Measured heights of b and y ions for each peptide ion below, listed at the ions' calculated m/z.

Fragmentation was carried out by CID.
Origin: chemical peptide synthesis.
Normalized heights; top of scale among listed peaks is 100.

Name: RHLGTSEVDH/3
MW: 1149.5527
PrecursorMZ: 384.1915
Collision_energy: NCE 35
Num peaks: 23
147.587 2 b2²⁺
156.077 12 y1
204.129 6 b3²⁺
232.640 13 b4²⁺
271.104 4 y2
283.164 10 b5²⁺
293.627 4 y5²⁺
294.167 26 b2
326.680 6 b6²⁺
344.151 3 y6²⁺
370.172 16 y3
372.662 100 y7²⁺
391.201 6 b7²⁺
407.251 8 b3
429.204 7 y8²⁺
440.735 3 b8²⁺
464.273 9 b4
498.249 19 b9²⁺
499.215 16 y4
565.320 6 b5
586.247 16 y5
687.294 5 y6
744.316 6 y7

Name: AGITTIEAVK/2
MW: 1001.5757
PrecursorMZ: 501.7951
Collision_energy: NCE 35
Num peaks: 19
147.113 3 y1
242.150 19 b3
246.181 3 y2
317.218 8 y3
343.198 22 b4
381.224 3 y7²⁺
437.766 32 y8²⁺
444.245 11 b5
446.261 16 y4
466.277 3 y9²⁺
557.329 6 b6
559.345 27 y5
660.393 47 y6
686.372 5 b7
757.409 4 b8
761.440 100 y7
856.477 17 b9
874.524 4 y8
931.546 3 y9

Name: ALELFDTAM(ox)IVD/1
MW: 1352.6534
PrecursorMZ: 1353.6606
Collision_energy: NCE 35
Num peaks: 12
574.324 2 b5
665.317 1 y6
689.350 1 b6
780.344 3 y7
790.398 7 b7
861.435 13 b8
927.413 3 y8
1008.471 34 b9
1040.497 3 y9
1121.555 73 b10
1169.539 2 y10
1220.623 100 b11

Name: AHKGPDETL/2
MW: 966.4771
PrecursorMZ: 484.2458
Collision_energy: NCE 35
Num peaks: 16
209.103 62 b2
233.150 19 y2
246.140 3 b5²⁺
303.653 13 b6²⁺
337.198 11 b3
362.192 6 y3
368.175 9 b7²⁺
394.220 5 b4
418.698 100 b8²⁺
448.727 66 y8²⁺
574.272 5 y5
606.299 27 b6
631.293 22 y6
735.342 27 b7
759.388 76 y7
836.390 6 b8

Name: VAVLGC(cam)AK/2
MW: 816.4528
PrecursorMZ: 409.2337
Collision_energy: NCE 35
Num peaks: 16
147.113 11 y1
171.113 35 b2
218.150 8 y2
270.181 34 b3
274.647 2 y5²⁺
324.181 27 y6²⁺
359.699 9 y7²⁺
378.181 6 y3
383.265 41 b4
435.202 77 y4
440.287 1 b5
548.286 60 y5
600.317 11 b6
647.354 100 y6
671.354 8 b7
718.392 9 y7

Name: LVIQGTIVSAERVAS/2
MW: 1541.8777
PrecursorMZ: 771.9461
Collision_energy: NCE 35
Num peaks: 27
326.244 11 b3
432.257 6 y4
454.302 4 b4
466.264 2 y9²⁺
511.324 3 b5
561.299 9 y5
609.328 5 y12²⁺
612.372 6 b6
632.336 15 y6
634.372 40 b12²⁺
665.870 25 y13²⁺
683.906 59 b13²⁺
715.404 6 y14²⁺
719.368 100 y7
725.456 14 b7
818.437 32 y8
824.524 10 b8
911.556 5 b9
931.521 9 y9
982.593 2 b10
1032.568 5 y10
1089.590 17 y11
1111.636 5 b11
1217.648 6 y12
1267.737 6 b12
1330.733 3 y13
1366.805 2 b13

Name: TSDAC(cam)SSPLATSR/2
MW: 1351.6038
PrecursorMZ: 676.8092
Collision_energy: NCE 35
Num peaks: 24
262.151 11 y2
304.114 12 b3
363.199 27 y3
375.151 16 b4
409.722 2 y8²⁺
434.236 24 y4
489.737 7 y9²⁺
525.256 4 y10²⁺
535.182 15 b5
547.320 4 y5
582.769 13 y11²⁺
622.214 22 b6
626.285 6 y12²⁺
644.373 100 y6
709.246 12 b7
731.405 50 y7
818.437 83 y8
919.383 8 b9
978.467 54 y9
990.420 13 b10
1049.504 17 y10
1091.467 8 b11
1164.531 9 y11
1178.499 2 b12

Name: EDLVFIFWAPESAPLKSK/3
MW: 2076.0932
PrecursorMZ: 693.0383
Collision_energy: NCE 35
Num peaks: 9
358.161 2 b3
457.229 1 b4
514.293 4 y10²⁺
607.332 7 y11²⁺
680.867 18 y12²⁺
737.409 15 y13²⁺
810.943 100 y14²⁺
860.477 12 y15²⁺
917.019 3 y16²⁺

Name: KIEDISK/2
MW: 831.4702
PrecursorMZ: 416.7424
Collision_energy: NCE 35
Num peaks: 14
147.113 20 y1
234.145 15 y2
242.186 10 b2
296.153 5 y5²⁺
343.690 10 b6²⁺
347.229 55 y3
352.695 10 y6²⁺
371.229 20 b3
462.256 10 y4
486.256 55 b4
591.298 45 y5
599.340 10 b5
686.372 30 b6
704.383 100 y6

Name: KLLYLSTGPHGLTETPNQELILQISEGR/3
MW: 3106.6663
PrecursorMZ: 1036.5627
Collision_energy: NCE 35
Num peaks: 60
316.213 5 b5²⁺
361.183 5 y3
448.215 28 y4
518.334 7 b4
555.819 5 b10²⁺
561.299 28 y5
579.330 2 y10²⁺
584.330 7 b11²⁺
631.418 9 b5
640.872 5 b12²⁺
689.358 47 y6
691.396 12 b13²⁺
718.450 9 b6
748.907 40 y13²⁺
755.917 30 b14²⁺
799.431 21 y14²⁺
802.442 93 y7
806.441 49 b15²⁺
819.497 14 b7
854.967 7 b16²⁺
863.952 5 y15²⁺
876.519 7 b8
911.989 7 b17²⁺
914.476 7 y16²⁺
915.526 63 y8
971.018 19 y17²⁺
973.572 12 b9
976.018 42 b18²⁺
999.529 23 y18²⁺
1028.610 33 y9
1040.539 5 b19²⁺
1068.058 5 y19²⁺
1097.081 58 b20²⁺
1110.631 19 b10
1116.585 26 y20²⁺
1145.095 19 y21²⁺
1153.623 100 b21²⁺
1157.652 30 y10
1167.652 7 b11
1195.619 21 y22²⁺
1210.165 26 b22²⁺
1239.135 65 y23²⁺
1274.194 33 b23²⁺
1280.736 12 b12
1285.711 12 y11
1295.677 30 y24²⁺
1374.253 23 b25²⁺
1377.209 7 y25²⁺
1381.784 5 b13
1399.754 9 y12
1433.751 9 y26²⁺
1438.774 14 b26²⁺
1490.293 40 y27²⁺
1496.807 60 y13
1510.826 16 b14
1597.854 14 y14
1611.874 19 b15
1726.897 5 y15
1827.945 7 y16
1998.050 2 y18

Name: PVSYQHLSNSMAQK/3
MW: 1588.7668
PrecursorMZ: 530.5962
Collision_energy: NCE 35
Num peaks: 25
197.128 8 b2
284.160 2 b3
346.208 2 y3
356.674 16 b6²⁺
413.216 11 b7²⁺
439.724 2 y8²⁺
447.224 2 b4
456.732 2 b8²⁺
477.249 2 y4
508.253 5 y9²⁺
513.754 4 b9²⁺
557.270 3 b10²⁺
564.281 4 y5
572.282 2 y10²⁺
575.282 4 b5
653.814 6 y11²⁺
658.309 2 b12²⁺
678.324 6 y6
697.330 100 y12²⁺
712.341 9 b6
722.338 3 b13²⁺
746.864 31 y13²⁺
765.356 27 y7
878.440 7 y8
1015.499 3 y9

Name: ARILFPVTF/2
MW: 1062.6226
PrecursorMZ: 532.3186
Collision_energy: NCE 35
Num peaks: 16
166.086 18 y1
228.146 1 b2
267.134 45 y2
341.230 2 b3
349.721 4 b6²⁺
366.202 4 y3
399.255 8 b7²⁺
449.779 100 b8²⁺
454.314 21 b4
463.255 69 y4
601.382 70 b5
610.324 15 y5
698.435 4 b6
797.503 63 b7
836.492 2 y7
898.551 28 b8